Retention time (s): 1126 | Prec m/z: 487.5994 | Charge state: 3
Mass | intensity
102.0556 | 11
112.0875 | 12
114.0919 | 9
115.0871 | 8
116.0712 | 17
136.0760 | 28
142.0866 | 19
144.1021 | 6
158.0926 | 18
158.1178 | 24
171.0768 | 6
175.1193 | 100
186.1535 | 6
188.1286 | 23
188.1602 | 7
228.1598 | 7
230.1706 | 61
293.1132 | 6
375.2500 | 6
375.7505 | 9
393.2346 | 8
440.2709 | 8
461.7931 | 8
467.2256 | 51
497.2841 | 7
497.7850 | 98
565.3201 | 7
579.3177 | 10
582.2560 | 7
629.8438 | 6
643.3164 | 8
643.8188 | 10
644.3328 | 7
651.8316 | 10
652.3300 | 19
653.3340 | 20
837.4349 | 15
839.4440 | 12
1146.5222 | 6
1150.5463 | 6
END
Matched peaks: 175.1193 -> y1 | 467.2256 -> y3 | 582.2560 -> y4 | 393.2346 -> b1 | 375.7505 -> b2(2+) | 440.2709 -> b3(2+) | 497.7850 -> b4(2+) | 579.3177 -> b5(2+) | 158.0926 -> y1-NH3 | 293.1132 -> YE internal | 102.0556 -> Imm-E | 112.0875 -> Imm-R-NH3 | 136.0760 -> Imm-Y | 230.1706 -> intact tag
Interpretation: [TMT6plex]-YK[TMT6plex]EDYER [near certain, 99%]
Calculated mass: 1459.7713 Da
Precursor error: +3.5 ppm
Protein match: Nebulin-related-anchoring protein (Nrap, Q80XB4)
Species: Mus musculus

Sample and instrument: Sample origin: Mus musculus. Sample details: strain: C57BL/6 background; material: tibialis anterior muscle; health: mixed: healthy and Duchenne muscular dystrophy models; time: 80 weeks of age; multiplexed genotypes: wild type, mdx, mdx52 (3 mice each); fraction: IEF fraction 67. The peptides come from proteins digested with trypsin. The mass spectrometer used was Q Exactive, with HCD as the fragmentation method.